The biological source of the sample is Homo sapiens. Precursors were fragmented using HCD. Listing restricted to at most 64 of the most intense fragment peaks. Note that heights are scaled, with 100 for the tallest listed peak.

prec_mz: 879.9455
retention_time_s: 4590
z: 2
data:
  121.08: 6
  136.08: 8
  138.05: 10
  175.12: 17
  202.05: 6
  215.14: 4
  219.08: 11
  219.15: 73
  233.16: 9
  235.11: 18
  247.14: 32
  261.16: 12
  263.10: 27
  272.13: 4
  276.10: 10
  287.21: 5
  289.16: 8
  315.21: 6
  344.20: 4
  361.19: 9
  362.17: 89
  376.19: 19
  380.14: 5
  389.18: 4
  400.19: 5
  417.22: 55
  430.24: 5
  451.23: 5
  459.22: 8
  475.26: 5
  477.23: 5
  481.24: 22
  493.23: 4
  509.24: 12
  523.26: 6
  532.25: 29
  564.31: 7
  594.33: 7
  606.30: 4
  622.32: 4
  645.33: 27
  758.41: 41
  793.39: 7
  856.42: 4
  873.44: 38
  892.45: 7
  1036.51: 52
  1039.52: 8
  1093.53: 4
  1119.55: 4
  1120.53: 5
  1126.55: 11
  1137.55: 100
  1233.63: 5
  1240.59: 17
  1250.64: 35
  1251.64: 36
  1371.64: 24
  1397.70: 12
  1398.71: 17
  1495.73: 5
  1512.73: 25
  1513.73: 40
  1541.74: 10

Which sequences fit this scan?
#1 FVDFLTYDILDQNR 99%

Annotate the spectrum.
175.12: y1 +R, 289.16: y2 +N, 417.22: y3 +Q, 532.25: y4 +D, 645.33: y5 +L, 758.41: y6 +I, 873.44: y7 +D, 1036.51: y8 +Y, 1137.55: y9 +T, 1250.64: y10 +L, 1397.70: y11 +F, 1512.73: y12 +D, 247.14: b2 +FV, 362.17: b3 +D, 509.24: b4 +F, 272.13: y2-NH3, 400.19: y3-NH3, 856.42: y7-NH3, 1119.55: y9-H2O, 1120.53: y9-NH3, 219.15: a2, 481.24: a4, 215.14: internal LT, 233.16: internal FL-CO, 235.11: internal DF-CO, 261.16: internal FL, 263.10: internal DF, 376.19: internal DFL, 380.14: internal TYD, 477.23: internal DFLT, 493.23: internal LTYD, 136.08: imm. Y, 1251.64: y10 isotope, 1398.71: y11 isotope, 1513.73: y12 isotope

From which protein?
Glutathione S-transferase Mu 3 (GSTM3, P21266), residues 159 to 172.